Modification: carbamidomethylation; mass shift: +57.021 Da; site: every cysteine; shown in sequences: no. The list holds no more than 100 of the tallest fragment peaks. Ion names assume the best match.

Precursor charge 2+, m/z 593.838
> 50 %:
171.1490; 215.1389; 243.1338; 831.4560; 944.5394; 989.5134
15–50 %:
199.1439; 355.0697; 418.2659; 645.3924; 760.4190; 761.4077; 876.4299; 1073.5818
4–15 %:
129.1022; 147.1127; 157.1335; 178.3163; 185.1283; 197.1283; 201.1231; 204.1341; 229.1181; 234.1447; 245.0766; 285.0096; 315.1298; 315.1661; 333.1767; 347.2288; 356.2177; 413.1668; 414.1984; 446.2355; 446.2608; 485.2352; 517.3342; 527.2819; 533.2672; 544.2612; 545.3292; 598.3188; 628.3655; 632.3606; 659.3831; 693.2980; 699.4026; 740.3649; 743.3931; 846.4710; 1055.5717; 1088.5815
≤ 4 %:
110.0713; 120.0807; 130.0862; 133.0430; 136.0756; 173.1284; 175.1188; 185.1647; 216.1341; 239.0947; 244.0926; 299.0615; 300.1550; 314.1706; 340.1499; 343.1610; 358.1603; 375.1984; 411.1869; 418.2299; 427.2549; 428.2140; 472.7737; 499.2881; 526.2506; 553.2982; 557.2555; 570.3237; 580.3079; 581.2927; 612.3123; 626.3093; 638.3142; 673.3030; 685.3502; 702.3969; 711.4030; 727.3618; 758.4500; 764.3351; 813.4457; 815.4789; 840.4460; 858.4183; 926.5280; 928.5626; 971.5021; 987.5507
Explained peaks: y1 +K = 147.1127; y2 +S = 234.1447; y3 +L = 347.2288; y4 +A = 418.2659; y5 +V = 517.3342; y6 +Q = 645.3924; y7 +D = 760.4190; y8 +A = 831.4560; y9 +I = 944.5394; y9^2 = 472.7737; y10 +E = 1073.5818; b2 +LE = 243.1338; b3 +I = 356.2177; b4 +A = 427.2549; b8 = 840.4460; y1-H2O = 129.1022; y1-NH3 = 130.0862; y2-H2O = 216.1341; y6-NH3 = 628.3655; y7-NH3 = 743.3931; y8-H2O = 813.4457; y9-H2O = 926.5280; y10-H2O = 1055.5717; a2 = 215.1389; internal-IA-CO = 157.1335; internal-LS-CO = 173.1284; internal-IA = 185.1283; internal-LS = 201.1231; internal-DQ = 244.0926; internal-IAD = 300.1550; internal-EIA = 314.1706; internal-ADQ = 315.1298; internal-DQV = 343.1610; internal-ADQV = 414.1984; internal-IADQ = 428.2140
Best candidate: LEIADQVALSK
Chance of being right: 0.99
Other possibilities: none found
Chemical formula: C52H91N13O18; Theoretical neutral mass: 1185.6605 Da; Cleavages seen: 10 of 10; Order taken from the database: none
Apparently also in the isolation window: VVIDESVIEGK (2+, m/z 594.33): b2 = 199.1439; y2 = 204.1341; y3 = 333.1767; y4 = 446.2608; y5 = 545.3292; y6 = 632.3606; y7 = 761.4077; y8 = 876.4299; y9 = 989.5134; y10 = 1088.5815

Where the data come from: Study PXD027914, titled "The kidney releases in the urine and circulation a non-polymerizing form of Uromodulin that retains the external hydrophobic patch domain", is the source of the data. The digest was prepared with trypsin. How were the ions fragmented? By HCD.